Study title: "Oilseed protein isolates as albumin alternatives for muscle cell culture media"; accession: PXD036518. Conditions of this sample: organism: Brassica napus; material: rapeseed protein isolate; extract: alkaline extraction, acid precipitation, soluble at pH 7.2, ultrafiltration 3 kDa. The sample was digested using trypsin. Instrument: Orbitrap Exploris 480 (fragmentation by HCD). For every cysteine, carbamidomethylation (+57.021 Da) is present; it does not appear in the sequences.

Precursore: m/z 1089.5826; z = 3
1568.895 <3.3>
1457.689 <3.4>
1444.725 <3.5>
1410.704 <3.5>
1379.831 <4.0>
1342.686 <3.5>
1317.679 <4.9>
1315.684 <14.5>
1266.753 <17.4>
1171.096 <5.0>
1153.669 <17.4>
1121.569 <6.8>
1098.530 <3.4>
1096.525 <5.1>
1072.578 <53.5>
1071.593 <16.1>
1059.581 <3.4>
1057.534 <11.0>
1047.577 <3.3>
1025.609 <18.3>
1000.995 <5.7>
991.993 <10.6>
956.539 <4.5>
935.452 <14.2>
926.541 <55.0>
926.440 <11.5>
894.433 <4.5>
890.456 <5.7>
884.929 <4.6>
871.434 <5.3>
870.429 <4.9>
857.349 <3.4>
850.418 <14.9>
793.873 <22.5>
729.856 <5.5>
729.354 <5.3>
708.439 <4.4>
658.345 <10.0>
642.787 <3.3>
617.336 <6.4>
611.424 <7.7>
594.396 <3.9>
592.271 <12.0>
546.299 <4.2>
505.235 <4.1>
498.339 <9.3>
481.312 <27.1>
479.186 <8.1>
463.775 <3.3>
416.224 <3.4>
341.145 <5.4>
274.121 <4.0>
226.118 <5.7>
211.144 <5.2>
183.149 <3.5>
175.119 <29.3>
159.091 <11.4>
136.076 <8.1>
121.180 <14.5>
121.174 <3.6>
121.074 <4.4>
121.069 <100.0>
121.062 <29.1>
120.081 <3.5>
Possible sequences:
- GGIVHPHTSVEDLDELSTLLQVPLVAGTVNR (fairly high, 90%)
PTMs: none | Elemental formula: C143H236N40O47 | Theoretical neutral mass: 3265.7307 Da | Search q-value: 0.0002
Peaks accounted for: 175.119 = y1 | 463.775 = y9++ | 546.299 = y5 | 617.336 = y6 | 729.354 = b14++ | 729.856 = b14++ isotope | 793.873 = b15++ | 850.418 = b16++ | 884.929 = b17-H2O++ | 926.541 = y9 | 935.452 = b18-H2O++ | 991.993 = b19-H2O++ | 1000.995 = b19++ | 1025.609 = y10 | 1057.534 = b20++ | 1121.569 = b21++ | 1153.669 = y11 | 1171.096 = b22++ | 1266.753 = y12 | 1379.831 = y13 | 1457.689 = b14